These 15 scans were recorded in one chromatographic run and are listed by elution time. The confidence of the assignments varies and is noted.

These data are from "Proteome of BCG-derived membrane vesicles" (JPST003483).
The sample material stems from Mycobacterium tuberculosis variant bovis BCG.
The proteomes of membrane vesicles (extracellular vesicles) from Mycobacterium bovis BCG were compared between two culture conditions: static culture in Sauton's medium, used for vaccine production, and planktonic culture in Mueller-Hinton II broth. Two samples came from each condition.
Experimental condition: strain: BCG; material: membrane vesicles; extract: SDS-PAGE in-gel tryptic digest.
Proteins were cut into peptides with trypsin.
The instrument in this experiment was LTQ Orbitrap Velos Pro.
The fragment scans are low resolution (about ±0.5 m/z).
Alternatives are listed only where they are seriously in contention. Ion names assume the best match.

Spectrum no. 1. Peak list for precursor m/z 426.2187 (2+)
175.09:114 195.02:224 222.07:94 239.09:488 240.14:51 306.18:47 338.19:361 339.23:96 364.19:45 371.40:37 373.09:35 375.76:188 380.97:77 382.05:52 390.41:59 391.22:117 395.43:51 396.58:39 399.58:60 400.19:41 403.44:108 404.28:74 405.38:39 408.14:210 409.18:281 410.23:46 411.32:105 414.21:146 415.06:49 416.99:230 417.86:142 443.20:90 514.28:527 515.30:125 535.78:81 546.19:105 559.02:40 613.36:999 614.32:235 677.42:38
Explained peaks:
175.09,y1 +R
306.18,y2 +M
443.20,y3 +H
514.28,y4 +A
613.36,y5 +V
375.76,y6 2+ +H
239.09,b2 +TH
338.19,b3 +V
409.18,b4 +A
546.19,b5 +H
677.42,b6 +M
391.22,b4-H2O
410.23,b4 M+1
515.30,y4 M+1
614.32,y5 M+1
Leading candidate: THVAHMR 99%
Mods: none | Share of listed intensity explained: 63%

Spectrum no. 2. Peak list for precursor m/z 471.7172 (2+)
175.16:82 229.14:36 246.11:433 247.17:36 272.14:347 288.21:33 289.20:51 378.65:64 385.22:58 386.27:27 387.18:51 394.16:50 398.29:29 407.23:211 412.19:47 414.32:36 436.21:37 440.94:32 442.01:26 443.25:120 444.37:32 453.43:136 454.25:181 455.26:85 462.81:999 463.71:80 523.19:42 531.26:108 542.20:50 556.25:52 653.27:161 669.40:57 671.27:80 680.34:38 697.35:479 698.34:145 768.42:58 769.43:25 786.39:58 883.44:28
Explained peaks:
175.16,y1 +R
272.14,y2 +P
387.18,y3 +D
531.26,y5 +GS
378.65,y7 2+ +PQ
407.23,y8 2+ +G
412.19,b4
556.25,b6 +GS
671.27,b7 +D
768.42,b8 +P
394.16,b4-H2O
653.27,b7-H2O
462.81,precursor-H2O 2+
769.43,b8 M+1
Leading candidate: (ac)-SGPQGSDPR 99%
Mods: acetylation on the N-terminus | Share of listed intensity explained: 50%

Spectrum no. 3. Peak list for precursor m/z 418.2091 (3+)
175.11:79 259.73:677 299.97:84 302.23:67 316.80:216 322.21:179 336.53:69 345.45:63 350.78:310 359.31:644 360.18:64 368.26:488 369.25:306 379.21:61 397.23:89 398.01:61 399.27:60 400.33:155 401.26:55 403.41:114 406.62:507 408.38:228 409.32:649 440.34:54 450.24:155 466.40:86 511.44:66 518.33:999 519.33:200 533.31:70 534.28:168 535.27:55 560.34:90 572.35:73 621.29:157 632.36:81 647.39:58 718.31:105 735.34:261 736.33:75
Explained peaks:
175.11,y1 +R
322.21,y2 +F
518.33,y4 +PV
259.73,y4 2+
632.36,y5 +N
316.80,y5 2+
534.28,b4
621.29,b5 +S
735.34,b6 +N
368.26,b6 2+
302.23,b5-H2O 2+
718.31,b6-NH3
359.31,b6-H2O 2+
466.40,b8 2+ or y8-H2O 2+
519.33,y4 M+1
535.27,b4 M+1
736.33,b6 M+1
Leading candidate: M(ox)RETSNPVFR 85%; else something else 15%
Mods: oxidation on M1 | Share of listed intensity explained: 57%

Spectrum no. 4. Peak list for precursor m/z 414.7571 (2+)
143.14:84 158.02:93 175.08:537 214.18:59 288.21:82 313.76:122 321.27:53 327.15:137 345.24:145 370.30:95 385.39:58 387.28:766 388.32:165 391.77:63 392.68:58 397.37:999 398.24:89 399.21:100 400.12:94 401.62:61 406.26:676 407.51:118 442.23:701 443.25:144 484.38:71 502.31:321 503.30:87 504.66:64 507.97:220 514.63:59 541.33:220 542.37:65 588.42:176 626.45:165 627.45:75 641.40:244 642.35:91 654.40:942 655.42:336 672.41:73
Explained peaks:
175.08,y1 +R
288.21,y2 +I
387.28,y3 +V
502.31,y4 +D
327.15,b3 +GLR
442.23,b4 +D
541.33,b5 +V
654.40,b6 +I
158.02,y1-NH3
370.30,y3-NH3
484.38,y4-H2O
641.40,y5-NH3
143.14,a2
626.45,a6
388.32,y3 M+1
443.25,b4 M+1
503.30,y4 M+1
542.37,b5 M+1
642.35,y5-NH3 M+1
655.42,b6 M+1
Leading candidate: GLRDVIR 70%; else something else 30%

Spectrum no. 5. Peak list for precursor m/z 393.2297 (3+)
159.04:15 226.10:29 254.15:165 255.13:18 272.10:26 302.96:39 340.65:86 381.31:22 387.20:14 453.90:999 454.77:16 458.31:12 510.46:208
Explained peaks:
453.90,y8 2+
302.96,y8 3+
510.46,y9 2+ +I
340.65,y9 3+
159.04,b2 +GT
272.10,b3 +I
254.15,b3-H2O
Leading candidate: GTIPVDHIVAR 90%
Mods: none | Share of listed intensity explained: 93%

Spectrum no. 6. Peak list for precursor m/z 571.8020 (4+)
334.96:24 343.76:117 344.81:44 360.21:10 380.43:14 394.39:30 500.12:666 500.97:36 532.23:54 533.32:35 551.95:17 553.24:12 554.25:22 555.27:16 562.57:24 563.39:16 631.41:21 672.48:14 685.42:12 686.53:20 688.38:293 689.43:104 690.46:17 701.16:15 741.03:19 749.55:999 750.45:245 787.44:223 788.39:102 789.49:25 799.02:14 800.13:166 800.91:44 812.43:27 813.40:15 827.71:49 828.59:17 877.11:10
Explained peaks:
343.76,y6 2+
749.55,y13 2+
500.12,y13 3+
827.71,y15 2+ +GV
532.23,b4
631.41,b5 +V
688.38,b6 +G
787.44,b7 +V
800.13,b14 2+
689.43,b6 M+1
788.39,b7 M+1
Leading candidate: RFVEVGVPGYHIEDQRPGTK 90%
Mods: none | Share of listed intensity explained: 78%

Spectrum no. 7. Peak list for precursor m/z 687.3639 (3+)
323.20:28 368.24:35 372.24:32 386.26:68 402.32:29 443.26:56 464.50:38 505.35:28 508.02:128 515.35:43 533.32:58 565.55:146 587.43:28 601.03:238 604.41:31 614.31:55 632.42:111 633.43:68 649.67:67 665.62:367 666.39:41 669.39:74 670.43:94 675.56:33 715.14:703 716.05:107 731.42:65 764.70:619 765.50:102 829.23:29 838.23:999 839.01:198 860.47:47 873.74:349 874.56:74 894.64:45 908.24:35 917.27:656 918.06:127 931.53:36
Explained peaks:
508.02,y9 2+
565.55,y10 2+ +D
601.03,y11 2+ +A
665.62,y12 2+ +E
715.14,y13 2+ +V
764.70,y14 2+ +V
838.23,y15 2+ +F
873.74,y16 2+ +A
917.27,y17 2+ +S
386.26,b5
533.32,b6 +F
632.42,b7 +V
731.42,b8 +V
860.47,b9 +E
931.53,b10 +A
443.26,y3-NH3
368.24,b5-H2O
614.31,b7-H2O
505.35,a6
604.41,a7
Leading candidate: GGISAFVVEADSPGITVERR 99%
Mods: none | Share of listed intensity explained: 79%

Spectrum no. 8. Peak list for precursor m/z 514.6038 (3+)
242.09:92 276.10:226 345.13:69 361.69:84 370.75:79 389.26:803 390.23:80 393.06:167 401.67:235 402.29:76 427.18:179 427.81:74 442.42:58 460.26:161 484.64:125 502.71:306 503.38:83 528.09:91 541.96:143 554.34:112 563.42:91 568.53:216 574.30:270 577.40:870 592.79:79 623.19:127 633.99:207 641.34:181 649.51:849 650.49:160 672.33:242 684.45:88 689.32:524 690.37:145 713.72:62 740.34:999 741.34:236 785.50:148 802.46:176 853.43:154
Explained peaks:
276.10,y2 +TR
389.26,y3 +L
460.26,y4 +A
574.30,y5 +N
689.32,y6 +D
345.13,y6 2+
802.46,y7 +I
401.67,y7 2+
554.34,b4
641.34,b5 +S
740.34,b6 +V
370.75,b6 2+
853.43,b7 +I
427.18,b7 2+
484.64,b8 2+ +D
541.96,b9 2+ +N
577.40,b10 2+ +A
633.99,b11 2+ +L
684.45,b12 2+ +T
672.33,y6-NH3
623.19,b5-H2O
361.69,b6-H2O 2+
568.53,y10 2+ or b10-H2O 2+
390.23,y3 M+1
690.37,y6 M+1
741.34,b6 M+1
Leading candidate: KYDFSVIDNALTR 99%
Mods: none | Share of listed intensity explained: 74%

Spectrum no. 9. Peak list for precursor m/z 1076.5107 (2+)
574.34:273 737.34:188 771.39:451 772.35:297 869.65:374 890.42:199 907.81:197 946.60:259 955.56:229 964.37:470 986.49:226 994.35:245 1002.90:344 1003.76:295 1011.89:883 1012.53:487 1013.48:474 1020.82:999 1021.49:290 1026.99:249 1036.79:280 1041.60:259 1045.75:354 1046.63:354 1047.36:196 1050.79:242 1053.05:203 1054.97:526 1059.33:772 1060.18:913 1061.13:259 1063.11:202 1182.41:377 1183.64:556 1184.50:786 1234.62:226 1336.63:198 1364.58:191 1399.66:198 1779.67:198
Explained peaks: none
Leading candidate: no reliable match

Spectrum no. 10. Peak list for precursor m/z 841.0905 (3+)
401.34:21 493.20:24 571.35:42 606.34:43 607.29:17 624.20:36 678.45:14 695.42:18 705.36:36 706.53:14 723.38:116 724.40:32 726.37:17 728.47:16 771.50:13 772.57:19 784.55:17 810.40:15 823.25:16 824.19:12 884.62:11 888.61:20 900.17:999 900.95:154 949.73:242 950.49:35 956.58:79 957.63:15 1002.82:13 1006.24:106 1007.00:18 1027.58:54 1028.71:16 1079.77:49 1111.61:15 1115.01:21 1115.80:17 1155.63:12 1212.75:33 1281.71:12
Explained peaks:
900.17,y17 2+
949.73,y18 2+ +V
1006.24,y19 2+ +L
1079.77,y20 2+ +F
1115.01,y21 2+ +A
624.20,b5
723.38,b6 +V
493.20,b4-H2O
606.34,b5-H2O
705.36,b6-H2O
607.29,b5-H2O M+1
706.53,b6-H2O M+1
724.40,b6 M+1
Leading candidate: EYAFLVPSAMPGVSEGQVDNVRR 90%
Mods: none | Share of listed intensity explained: 71%

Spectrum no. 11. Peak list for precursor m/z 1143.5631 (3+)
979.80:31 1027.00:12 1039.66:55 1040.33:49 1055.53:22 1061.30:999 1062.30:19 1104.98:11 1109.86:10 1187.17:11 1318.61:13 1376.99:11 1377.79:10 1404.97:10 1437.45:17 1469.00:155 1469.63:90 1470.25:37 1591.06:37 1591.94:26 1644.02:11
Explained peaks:
1039.66,y18 2+
1469.00,y26 2+
1591.06,y28 2+ +PM(ox)
1061.30,y28 3+
1055.53,y9-NH3
Leading candidate: TFPM(ox)PSPFLVM(ox)ATQNPIEHEGVYPLPEAQR 35%; else something else 65%

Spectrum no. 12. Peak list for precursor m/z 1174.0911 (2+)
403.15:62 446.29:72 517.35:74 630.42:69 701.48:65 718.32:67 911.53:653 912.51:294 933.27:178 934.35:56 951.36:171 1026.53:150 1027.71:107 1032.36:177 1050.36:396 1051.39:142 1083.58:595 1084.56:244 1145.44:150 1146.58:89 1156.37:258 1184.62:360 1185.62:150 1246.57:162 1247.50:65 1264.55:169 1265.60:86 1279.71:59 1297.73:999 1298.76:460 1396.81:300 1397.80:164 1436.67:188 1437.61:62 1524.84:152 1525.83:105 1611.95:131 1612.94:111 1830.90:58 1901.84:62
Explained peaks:
446.29,y4
517.35,y5 +A
630.42,y6 +L
701.48,y7 +A
911.53,y9 +PL
1026.53,y10 +D
1083.58,y11 +G
1184.62,y12 +T
1297.73,y13 +L
1396.81,y14 +V
1524.84,y16 +GA
1611.95,y17 +S
951.36,b9
1050.36,b10 +V
1264.55,b12 +LT
1436.67,b14 +GD
1830.90,b18
1901.84,b19 +A
1279.71,y13-H2O
403.15,b3-H2O
718.32,b6-H2O
933.27,b9-H2O
1032.36,b10-H2O
1145.44,b11-H2O
1246.57,b12-H2O
912.51,y9 M+1
1027.71,y10 M+1
1051.39,b10 M+1
1084.56,y11 M+1
1146.58,b11-H2O M+1
1185.62,y12 M+1
1265.60,b12 M+1
1298.76,y13 M+1
1397.80,y14 M+1
1437.61,b14 M+1
1525.83,y16 M+1
1612.94,y17 M+1
Leading candidate: EYQADESGAVLTGDPLALASALR 99%
Mods: none | Share of listed intensity explained: 95%

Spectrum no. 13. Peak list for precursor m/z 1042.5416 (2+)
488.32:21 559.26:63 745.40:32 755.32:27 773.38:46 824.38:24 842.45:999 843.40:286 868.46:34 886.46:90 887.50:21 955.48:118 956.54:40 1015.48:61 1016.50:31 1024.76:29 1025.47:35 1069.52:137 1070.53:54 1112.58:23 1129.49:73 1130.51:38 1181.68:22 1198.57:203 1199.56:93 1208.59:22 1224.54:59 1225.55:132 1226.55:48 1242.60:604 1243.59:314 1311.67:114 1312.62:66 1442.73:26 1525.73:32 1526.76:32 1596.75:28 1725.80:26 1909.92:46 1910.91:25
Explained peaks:
488.32,y4
559.26,y5 +A
842.45,y8 +PGE
955.48,y9 +L
1069.52,y10 +N
1198.57,y11 +E
1311.67,y12 +I
1442.73,y13 +M
773.38,b7
886.46,b8 +I
1015.48,b9 +E
1129.49,b10 +N
1242.60,b11 +L
1596.75,b15
1725.80,b16 +E
1909.92,b18 +AL
824.38,y8-H2O
1181.68,y11-NH3
755.32,b7-H2O
868.46,b8-H2O
1112.58,b10-NH3
1224.54,b11-H2O
1225.55,b11-NH3
843.40,y8 M+1
887.50,b8 M+1
956.54,y9 M+1
1016.50,b9 M+1
1070.53,y10 M+1
1130.51,b10 M+1
1199.56,y11 M+1
1226.55,b11-NH3 M+1
1243.59,b11 M+1
1312.62,y12 M+1
1910.91,b18 M+1
Leading candidate: NVVLDTMIENLPGEAEALR 99%
Mods: none | Share of listed intensity explained: 96%

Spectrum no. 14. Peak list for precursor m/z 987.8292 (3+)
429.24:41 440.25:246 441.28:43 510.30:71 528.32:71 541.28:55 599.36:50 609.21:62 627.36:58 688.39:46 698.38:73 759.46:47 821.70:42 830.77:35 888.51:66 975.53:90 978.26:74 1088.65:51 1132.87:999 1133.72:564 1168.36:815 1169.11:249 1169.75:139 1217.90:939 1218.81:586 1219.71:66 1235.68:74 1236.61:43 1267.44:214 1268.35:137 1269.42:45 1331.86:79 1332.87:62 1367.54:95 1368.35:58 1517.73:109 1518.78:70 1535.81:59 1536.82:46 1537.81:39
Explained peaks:
978.26,y17 2+
1132.87,y20 2+ +PVL
1168.36,y21 2+ +A
1217.90,y22 2+ +V
1267.44,y23 2+ +V
1331.86,y24 2+ +E
1367.54,y25 2+ +A
429.24,b4
528.32,b5 +V
627.36,b6 +V
698.38,b7 +A
510.30,b5-H2O
609.21,b6-H2O
599.36,a6
Leading candidate: EVAEVVAPVLGWTAADIDREVANYM(ox)AR 90%
Mods: oxidation on M25 | Share of listed intensity explained: 54%

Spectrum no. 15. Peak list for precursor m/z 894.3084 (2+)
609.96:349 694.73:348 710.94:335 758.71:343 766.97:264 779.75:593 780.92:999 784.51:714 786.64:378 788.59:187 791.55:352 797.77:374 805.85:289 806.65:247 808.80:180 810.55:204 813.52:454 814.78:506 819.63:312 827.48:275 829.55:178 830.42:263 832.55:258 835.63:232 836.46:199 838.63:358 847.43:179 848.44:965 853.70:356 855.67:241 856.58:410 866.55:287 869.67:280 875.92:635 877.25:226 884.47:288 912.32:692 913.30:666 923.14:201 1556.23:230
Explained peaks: none
Leading candidate: no confident match